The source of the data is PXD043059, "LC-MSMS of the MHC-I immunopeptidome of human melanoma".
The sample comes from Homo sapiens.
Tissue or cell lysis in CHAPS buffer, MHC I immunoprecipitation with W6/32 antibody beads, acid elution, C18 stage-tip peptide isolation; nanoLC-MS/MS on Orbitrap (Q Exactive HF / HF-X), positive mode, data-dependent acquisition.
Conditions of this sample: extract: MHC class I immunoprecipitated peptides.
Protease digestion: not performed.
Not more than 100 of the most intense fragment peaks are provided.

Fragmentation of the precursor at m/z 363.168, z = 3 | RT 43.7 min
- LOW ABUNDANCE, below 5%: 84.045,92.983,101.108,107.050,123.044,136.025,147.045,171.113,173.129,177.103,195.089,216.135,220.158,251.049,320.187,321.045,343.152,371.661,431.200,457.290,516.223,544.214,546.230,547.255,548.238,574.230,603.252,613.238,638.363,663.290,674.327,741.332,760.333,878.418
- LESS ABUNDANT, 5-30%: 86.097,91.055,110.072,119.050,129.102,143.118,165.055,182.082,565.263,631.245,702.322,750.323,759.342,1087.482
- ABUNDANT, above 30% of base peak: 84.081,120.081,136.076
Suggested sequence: KSFSDHGFY 0.99
Modified residues: none
Chemical formula: C51H66N12O15
Calculated monoisotopic mass: 1086.4771 Da
Matched intensity: 67%
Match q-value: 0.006
Taxon: Homo sapiens
Observed mass: 1086.482 Da
Marked peaks: 84.081 immonium K-NH3, 101.108 a1, 110.072 immonium H, 120.081 immonium F, 136.076 immonium Y, 182.082 y1, 195.089 int(HG), 216.135 b2, 343.152 b6-NH3++, 371.661 b7-NH3++, 547.255 b5-H2O, 548.238 b5-NH3, 565.263 b5, 674.327 a6, 702.322 b6, 741.332 b7-H2O, 759.342 b7, 1087.482 p